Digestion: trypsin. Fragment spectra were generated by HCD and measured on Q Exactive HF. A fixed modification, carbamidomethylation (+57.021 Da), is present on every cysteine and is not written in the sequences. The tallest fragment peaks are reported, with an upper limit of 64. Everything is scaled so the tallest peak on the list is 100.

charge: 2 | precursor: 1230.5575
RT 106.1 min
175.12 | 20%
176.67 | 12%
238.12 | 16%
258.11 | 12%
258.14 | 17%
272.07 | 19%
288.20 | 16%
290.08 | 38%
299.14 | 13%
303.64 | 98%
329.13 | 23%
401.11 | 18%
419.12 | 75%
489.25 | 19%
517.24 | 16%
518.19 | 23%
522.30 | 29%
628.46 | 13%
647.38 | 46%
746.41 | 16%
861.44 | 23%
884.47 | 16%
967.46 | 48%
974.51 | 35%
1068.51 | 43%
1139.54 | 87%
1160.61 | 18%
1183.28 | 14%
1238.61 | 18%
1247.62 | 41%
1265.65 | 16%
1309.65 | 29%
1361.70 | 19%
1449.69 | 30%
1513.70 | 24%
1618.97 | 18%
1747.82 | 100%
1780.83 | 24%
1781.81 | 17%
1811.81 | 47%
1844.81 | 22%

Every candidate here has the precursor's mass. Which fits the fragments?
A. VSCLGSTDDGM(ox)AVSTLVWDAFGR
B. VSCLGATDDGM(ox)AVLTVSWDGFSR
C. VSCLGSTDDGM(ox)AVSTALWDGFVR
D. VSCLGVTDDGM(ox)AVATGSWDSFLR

D, i.e. VSCLGVTDDGM(ox)AVATGSWDSFLR. Matched b and y ions stand at 2 for A, 2 for B, 2 for C and 11 for D.

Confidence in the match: secure
Peak assignments: 175.12 = y1, 258.14 = internal GVT, 288.20 = y2, 329.13 = b3-H2O, 489.25 = a5, 517.24 = b5, 522.30 = y4, 967.46 = y8, 1068.51 = y9, 1139.54 = y10, 1238.61 = y11, 1309.65 = y12, 1513.70 = y14, 1844.81 = y17